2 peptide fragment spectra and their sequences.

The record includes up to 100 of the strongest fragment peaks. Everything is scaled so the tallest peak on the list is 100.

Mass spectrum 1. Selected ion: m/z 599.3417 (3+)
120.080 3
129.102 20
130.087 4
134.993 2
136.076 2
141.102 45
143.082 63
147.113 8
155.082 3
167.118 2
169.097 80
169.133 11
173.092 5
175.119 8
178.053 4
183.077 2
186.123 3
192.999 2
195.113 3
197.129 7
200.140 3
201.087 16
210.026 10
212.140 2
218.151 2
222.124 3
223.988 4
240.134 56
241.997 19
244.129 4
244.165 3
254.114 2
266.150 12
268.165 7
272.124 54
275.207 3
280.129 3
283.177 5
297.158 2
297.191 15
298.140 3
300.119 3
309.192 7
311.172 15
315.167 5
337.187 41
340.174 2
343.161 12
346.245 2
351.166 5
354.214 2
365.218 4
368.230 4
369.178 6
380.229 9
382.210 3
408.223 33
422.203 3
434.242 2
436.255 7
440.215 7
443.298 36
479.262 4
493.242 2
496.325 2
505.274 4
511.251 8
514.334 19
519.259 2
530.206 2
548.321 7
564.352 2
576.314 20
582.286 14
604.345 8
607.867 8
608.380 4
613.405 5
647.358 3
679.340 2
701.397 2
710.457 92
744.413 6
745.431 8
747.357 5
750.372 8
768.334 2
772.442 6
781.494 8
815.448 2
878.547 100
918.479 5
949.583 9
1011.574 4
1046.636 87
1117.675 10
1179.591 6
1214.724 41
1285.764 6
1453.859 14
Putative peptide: AAEAPAAPAPAPAPVAPAKK (prob. 0.99)
Modifications: none
Taxon: Candidatus Methylomirabilis
What each peak is: 147.11 y1 | 275.21 y2 | 346.25 y3 | 443.30 y4 | 514.33 y5 | 613.41 y6 | 710.46 y7 | 781.49 y8 | 878.55 y9 | 949.58 y10 | 1046.64 y11 | 1117.68 y12 | 1214.72 y13 | 607.87 y13 2+ | 1285.76 y14 | 1453.86 y16 | 143.08 b2 | 272.12 b3 | 343.16 b4 | 440.22 b5 | 511.25 b6 | 582.29 b7 | 679.34 b8 | 750.37 b9 | 129.10 y1-H2O | 130.09 y1-NH3 | 254.11 b3-H2O | 422.20 b5-H2O | 493.24 b6-H2O | 244.13 a3 | 315.17 a4 | 141.10 int. AP-CO | 169.10 int. AP | 169.13 int. PV-CO | 173.09 int. AE-CO | 183.08 int. AE-H2O | 197.13 int. PV | 200.14 int. AK | 201.09 int. AE | 240.13 int. APA | 266.15 int. PAP | 268.17 int. APV | 280.13 int. EAP-H2O | 297.19 int. PAK | 298.14 int. EAP | 311.17 int. APAA | 337.19 int. PAAP | 365.22 int. PAPV | 368.23 int. APAK | 369.18 int. AEAP | 408.22 int. PAAPA | 434.24 int. PAPAP | 436.26 int. PAPVA | 505.27 int. PAAPAP | 564.35 int. PVAPAK

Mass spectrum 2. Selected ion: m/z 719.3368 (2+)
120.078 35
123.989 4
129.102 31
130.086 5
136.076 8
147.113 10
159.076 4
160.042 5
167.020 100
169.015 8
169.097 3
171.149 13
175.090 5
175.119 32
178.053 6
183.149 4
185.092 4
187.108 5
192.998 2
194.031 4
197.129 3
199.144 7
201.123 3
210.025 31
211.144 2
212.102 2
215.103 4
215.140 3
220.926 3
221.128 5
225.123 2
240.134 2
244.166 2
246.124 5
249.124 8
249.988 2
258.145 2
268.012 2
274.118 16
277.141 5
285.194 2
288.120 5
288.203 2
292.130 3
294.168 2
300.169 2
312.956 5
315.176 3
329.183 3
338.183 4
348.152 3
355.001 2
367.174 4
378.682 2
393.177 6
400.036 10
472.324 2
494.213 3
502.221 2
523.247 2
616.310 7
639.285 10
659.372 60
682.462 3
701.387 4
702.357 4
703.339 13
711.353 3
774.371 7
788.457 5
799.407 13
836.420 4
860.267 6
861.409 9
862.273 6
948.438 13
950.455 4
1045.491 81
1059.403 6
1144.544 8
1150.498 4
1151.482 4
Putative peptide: GSFTPSSASPNTER (prob. 0.99)
Modifications: none
Taxon: Candidatus Methylomirabilis
What each peak is: 175.12 y1 | 616.31 y5 | 703.34 y6 | 774.37 y7 | 861.41 y8 | 948.44 y9 | 1045.49 y10 | 523.25 y10 2+ | 292.13 b3 | 393.18 b4 | 502.22 y4-NH3 | 378.68 y7-H2O 2+ | 274.12 b3-H2O | 120.08 immonium F

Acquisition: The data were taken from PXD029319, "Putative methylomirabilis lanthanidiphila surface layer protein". The analysed material came from Candidatus Methylomirabilis lanthanidiphila. Proteins were subjected to digestion with trypsin. Analysis was carried out on Q Exactive.